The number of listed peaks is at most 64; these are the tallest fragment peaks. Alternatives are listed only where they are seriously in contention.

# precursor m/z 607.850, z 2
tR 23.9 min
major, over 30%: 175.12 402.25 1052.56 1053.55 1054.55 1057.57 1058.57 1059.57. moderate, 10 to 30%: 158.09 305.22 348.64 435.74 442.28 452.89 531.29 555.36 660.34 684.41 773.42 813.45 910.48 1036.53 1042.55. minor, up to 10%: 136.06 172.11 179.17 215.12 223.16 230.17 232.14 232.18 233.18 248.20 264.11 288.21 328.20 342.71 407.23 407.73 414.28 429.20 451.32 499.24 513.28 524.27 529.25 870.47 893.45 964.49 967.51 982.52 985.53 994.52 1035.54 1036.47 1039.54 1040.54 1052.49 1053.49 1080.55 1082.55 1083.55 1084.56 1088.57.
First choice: (tmtpro)-HIEEGLGR, probability 99%
Theoretical neutral mass: 1213.6740 Da | Source protein: Mitofusin-2 (Mfn2, Q80U63) | Position in protein: 469-476 | Protein's organism: Mus musculus
Assigned peaks:
y(1)-NH3+: 158.09
y(1)+: 175.12
y(2)-NH3+: 215.12
y(2)+: 232.14
tag ion: 305.22
y(3)-NH3+: 328.20
y(4)+: 402.25
b(4)++: 407.23
a(1)+: 414.28
internal IEEG: 429.20
b(5)++: 435.74
b(1)+: 442.28
y(5)-H2O+: 513.28
y(5)+: 531.29
b(2)+: 555.36
y(6)+: 660.34
b(3)+: 684.41
y(7)+: 773.42
b(4)+: 813.45
b(5)+: 870.47

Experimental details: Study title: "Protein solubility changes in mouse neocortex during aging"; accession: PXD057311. The origin of the sample is Mus musculus. Sample details: run type: fraction series; material: neocortex; fraction: basic pH fraction 42. The protease here was trypsin. The spectra come from Orbitrap Exploris 480, and fragmentation was by HCD.